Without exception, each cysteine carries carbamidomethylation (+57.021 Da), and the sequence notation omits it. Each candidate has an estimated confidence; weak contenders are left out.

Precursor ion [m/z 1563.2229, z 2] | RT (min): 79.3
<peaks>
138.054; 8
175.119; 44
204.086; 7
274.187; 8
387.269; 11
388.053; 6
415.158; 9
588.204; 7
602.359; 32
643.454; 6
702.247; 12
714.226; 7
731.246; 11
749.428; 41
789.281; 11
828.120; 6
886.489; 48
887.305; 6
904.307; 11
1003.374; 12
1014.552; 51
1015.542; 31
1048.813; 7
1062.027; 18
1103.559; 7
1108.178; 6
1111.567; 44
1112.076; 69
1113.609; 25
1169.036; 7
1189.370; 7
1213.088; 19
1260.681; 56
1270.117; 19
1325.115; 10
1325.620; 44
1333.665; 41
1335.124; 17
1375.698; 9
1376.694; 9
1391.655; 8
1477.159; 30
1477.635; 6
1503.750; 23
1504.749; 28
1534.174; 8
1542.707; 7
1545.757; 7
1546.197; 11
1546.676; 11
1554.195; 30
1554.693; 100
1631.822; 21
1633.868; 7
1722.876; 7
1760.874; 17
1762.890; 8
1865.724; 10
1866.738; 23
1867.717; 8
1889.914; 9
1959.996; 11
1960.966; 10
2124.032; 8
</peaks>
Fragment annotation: y1 175.119; y2 274.187; y3 387.269; y5 602.359; y6 749.428; y7 886.489; y8 1014.552; y9 1113.609; y10 1260.681; y11 1375.698; y12 1503.750; y16 1959.996; y17(2+) 1062.027; y18(2+) 1111.567; y22(2+) 1333.665; b5 588.204; b6 702.247; b7 789.281; b8 904.307; b9 1003.374; y22-NH3(2+) 1325.115; prec-H2O(2+) 1554.195; prec-NH3(2+) 1554.693; int(NGDQ) 415.158; y18(2+) 13C 1112.076; y11 13C 1376.694; y12 13C 1504.749
Putative IDs:
1) (+42.01)-MNGDQNSDVYAQEKQDFVQHFSQIVR (confidence 99%)
Error: +0.1 ppm | Neutral mass: 3124.431 Da

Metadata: Sample: Homo sapiens. Sample conditions: extract: whole proteome; method: triplex SILAC (light/medium/heavy), basic reversed-phase fractionation, Q Exactive; silac mix: light lenalidomide 1 uM, medium lenalidomide 10 uM, heavy DMSO; fraction: 12. The protease used was trypsin. Fragmentation: HCD.